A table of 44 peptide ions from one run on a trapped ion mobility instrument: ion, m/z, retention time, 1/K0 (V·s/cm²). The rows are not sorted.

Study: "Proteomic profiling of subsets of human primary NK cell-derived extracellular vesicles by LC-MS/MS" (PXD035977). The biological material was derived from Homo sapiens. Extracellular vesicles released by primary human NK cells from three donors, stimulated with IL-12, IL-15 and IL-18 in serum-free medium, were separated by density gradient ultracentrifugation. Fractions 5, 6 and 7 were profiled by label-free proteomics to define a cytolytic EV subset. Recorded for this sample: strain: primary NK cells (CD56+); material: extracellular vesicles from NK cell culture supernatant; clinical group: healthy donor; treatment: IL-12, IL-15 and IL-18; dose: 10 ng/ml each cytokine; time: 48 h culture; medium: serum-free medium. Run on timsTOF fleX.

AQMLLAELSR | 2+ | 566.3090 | 43.5 min | 0.918
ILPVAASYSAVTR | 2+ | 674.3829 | 27.2 min | 0.966
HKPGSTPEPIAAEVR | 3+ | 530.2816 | 10.4 min | 0.865
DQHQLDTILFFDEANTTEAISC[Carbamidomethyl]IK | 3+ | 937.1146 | 53.1 min | 1.066
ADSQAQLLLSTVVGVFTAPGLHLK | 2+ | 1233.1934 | 61.9 min | 1.274
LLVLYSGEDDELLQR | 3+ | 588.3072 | 40.7 min | 0.861
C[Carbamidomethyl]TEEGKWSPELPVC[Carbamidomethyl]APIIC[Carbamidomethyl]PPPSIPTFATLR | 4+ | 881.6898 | 54.7 min | 1.044
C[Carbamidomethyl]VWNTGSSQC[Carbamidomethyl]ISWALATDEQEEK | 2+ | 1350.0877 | 38.6 min | 1.266
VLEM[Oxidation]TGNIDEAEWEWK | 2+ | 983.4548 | 34.6 min | 1.135
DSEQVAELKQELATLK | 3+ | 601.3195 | 34.7 min | 0.869
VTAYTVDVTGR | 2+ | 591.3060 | 18.8 min | 0.862
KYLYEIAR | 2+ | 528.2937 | 15.3 min | 0.883
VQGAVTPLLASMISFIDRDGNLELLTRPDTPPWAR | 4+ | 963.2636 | 62.9 min | 1.163
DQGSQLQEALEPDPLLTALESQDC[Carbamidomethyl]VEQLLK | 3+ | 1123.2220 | 62.5 min | 1.100
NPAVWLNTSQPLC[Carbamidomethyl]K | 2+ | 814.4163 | 29.3 min | 1.039
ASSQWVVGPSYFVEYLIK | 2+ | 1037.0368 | 59.0 min | 1.202
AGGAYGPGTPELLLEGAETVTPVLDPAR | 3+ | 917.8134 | 55.4 min | 1.122
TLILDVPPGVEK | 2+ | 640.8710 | 32.5 min | 0.961
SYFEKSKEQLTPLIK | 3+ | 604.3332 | 22.1 min | 0.874
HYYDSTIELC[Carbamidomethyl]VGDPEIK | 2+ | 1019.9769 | 31.3 min | 1.175
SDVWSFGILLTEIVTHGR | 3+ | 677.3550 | 62.5 min | 0.962
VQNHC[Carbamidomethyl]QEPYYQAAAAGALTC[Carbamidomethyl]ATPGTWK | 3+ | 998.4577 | 30.8 min | 1.201
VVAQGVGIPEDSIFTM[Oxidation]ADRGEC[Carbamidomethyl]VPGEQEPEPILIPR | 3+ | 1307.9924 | 47.4 min | 1.153
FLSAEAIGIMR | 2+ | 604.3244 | 34.6 min | 0.902
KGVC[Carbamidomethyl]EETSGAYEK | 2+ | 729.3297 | 8.1 min | 0.968
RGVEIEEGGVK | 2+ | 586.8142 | 10.1 min | 0.890
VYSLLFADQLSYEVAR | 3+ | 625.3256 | 48.9 min | 0.897
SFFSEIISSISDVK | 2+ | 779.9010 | 59.4 min | 1.081
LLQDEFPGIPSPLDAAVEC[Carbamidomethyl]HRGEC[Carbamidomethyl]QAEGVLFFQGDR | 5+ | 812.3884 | 52.1 min | 1.035
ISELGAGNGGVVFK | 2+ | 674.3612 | 25.6 min | 0.970
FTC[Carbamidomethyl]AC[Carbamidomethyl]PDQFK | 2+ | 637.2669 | 16.3 min | 0.922
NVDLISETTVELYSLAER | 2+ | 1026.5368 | 57.0 min | 1.188
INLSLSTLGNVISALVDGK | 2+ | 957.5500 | 65.2 min | 1.225
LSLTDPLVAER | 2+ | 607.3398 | 33.3 min | 0.921
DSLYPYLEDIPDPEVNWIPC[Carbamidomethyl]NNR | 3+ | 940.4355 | 56.7 min | 1.003
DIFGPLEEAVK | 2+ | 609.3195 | 44.7 min | 0.905
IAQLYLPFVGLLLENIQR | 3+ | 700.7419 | 65.4 min | 1.014
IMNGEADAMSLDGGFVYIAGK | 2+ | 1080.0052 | 44.7 min | 1.230
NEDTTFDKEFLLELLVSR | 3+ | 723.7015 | 55.3 min | 0.970
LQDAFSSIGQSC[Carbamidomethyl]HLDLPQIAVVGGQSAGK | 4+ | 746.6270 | 43.9 min | 1.014
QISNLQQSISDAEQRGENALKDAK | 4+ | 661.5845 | 32.7 min | 0.912
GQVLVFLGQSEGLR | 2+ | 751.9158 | 37.8 min | 1.022
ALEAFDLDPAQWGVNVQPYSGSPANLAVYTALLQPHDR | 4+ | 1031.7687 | 59.7 min | 1.201
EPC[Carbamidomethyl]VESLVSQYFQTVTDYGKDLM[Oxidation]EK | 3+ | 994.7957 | 58.0 min | 1.203